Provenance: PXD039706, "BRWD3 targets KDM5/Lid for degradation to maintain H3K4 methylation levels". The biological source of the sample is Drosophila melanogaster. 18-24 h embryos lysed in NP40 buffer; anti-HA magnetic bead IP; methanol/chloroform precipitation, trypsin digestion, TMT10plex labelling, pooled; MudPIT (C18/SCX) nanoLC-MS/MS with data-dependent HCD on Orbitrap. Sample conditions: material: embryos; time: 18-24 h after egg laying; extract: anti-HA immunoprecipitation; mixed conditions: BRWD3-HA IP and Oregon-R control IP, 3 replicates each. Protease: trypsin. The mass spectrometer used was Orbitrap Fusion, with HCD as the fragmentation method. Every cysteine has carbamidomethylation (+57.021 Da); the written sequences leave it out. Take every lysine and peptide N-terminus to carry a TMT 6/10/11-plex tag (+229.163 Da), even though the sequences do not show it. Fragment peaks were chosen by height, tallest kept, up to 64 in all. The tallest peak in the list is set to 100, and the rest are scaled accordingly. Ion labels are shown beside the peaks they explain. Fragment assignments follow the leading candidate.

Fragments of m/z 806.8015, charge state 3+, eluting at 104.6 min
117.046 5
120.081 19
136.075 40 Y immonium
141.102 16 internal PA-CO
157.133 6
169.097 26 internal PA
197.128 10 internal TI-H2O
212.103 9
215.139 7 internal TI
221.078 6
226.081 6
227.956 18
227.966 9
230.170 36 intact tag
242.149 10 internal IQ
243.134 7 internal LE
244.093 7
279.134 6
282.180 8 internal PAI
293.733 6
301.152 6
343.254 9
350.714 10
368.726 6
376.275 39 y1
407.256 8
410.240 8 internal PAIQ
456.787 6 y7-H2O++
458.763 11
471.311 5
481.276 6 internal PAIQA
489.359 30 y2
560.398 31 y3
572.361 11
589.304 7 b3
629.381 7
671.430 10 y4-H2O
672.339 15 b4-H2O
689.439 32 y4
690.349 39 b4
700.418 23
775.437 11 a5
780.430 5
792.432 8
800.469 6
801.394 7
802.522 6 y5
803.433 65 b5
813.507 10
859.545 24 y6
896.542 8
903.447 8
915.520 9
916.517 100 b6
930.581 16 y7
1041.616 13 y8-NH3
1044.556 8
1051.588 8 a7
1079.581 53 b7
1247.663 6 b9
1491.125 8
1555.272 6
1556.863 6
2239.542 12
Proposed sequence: ETETILYPAIQAGLEALK 99%
Modifications: only the fixed ones
Elemental formula: C105[13C]8H186N22[15N]2O33
Calculated monoisotopic mass: 2417.3823 Da
Matched intensity: 70%
Cleavages seen: 13 of 17
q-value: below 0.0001